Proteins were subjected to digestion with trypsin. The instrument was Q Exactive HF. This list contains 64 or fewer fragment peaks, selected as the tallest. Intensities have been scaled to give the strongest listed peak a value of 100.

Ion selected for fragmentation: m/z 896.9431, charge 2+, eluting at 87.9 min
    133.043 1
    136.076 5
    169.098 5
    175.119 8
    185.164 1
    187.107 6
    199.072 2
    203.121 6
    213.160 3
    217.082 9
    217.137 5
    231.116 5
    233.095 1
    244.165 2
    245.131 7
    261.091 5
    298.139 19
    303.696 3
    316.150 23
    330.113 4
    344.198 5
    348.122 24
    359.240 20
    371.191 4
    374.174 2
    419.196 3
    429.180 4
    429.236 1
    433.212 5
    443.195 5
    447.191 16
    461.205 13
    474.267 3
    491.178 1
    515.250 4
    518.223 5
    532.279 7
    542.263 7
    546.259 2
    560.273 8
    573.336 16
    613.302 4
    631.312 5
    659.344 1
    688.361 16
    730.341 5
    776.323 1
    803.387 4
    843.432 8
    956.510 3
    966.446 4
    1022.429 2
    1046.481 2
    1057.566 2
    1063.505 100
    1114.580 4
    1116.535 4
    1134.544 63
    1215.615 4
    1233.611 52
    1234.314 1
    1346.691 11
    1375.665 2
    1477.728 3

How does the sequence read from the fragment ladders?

Charge 2+ and m/z 896.9431 put the neutral mass of the precursor at 1791.872 Da.

The y-ion series, read from the C-terminus, with a start of 19.018 (water plus a proton):
y1 175.119: +156.101 = R
y3 359.240: +184.121 = a gap that could be A + L/I
y4 474.267: +115.027 = D
y5 573.336: +99.069 = V
y6 688.361: +115.025 = D
y7 803.387: +115.026 = D
y8 966.446: +163.059 = Y
y9 1063.505: +97.059 = P
y10 1134.544: +71.039 = A
y11 1233.611: +99.067 = V
y12 1346.691: +113.080 = L/I
y13 1477.728: +131.037 = M
End of the y ladder to MH+: 315.15 = an unread stretch

Starting from a proton (1.007), the b series reads from the N-terminus:
b2 187.107: +186.100 = a gap that could be S + V
b3 316.150: +129.043 = E
b4 447.191: +131.041 = M
b5 560.273: +113.082 = L/I
b6 659.344: +99.071 = V

Putting the steps together: [gap 186.100]EMLVAPYDDVD[gap 184.121]R. This is not a full sequence. Each L may be isoleucine.

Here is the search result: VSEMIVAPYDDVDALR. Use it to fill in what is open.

186.100: VS, 186.100 by calculation
184.121: AL, 184.121 by calculation
Calculated mass 1791.871 Da; observed 1791.872 Da.

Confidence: 99%
Fragment matches: 1063.505 [y9], 1134.544 [y10], 1233.611 [y11], 348.122 [internal SEM], 316.150 [b3], 359.240 [y3], 298.139 [b3-H2O], 688.361 [y6], 573.336 [y5], 447.191 [b4], 461.205 [internal SEMI], 1346.691 [y12], 217.082 [internal SE], 560.273 [b5], 175.119 [y1], 542.263 [b5-H2O], 245.131 [internal MI], 532.279 [a5], 187.107 [b2], 136.076 [imm(Y)], 261.091 [internal EM], 344.198 [internal MIV], 217.137 [internal MI-CO], 169.098 [b2-H2O], 966.446 [y8], 330.113 [internal SEM-H2O], 803.387 [y7], 429.180 [b4-H2O], 1116.535 [y10-H2O], 419.196 [a4], 213.160 [internal IV], 1477.728 [y13], 474.267 [y4], 1046.481 [y9-NH3], 199.072 [internal SE-H2O], 374.174 [internal EMI], 233.095 [internal EM-CO], 491.178 [internal PYDD], 659.344 [b6], 185.164 [internal IV-CO]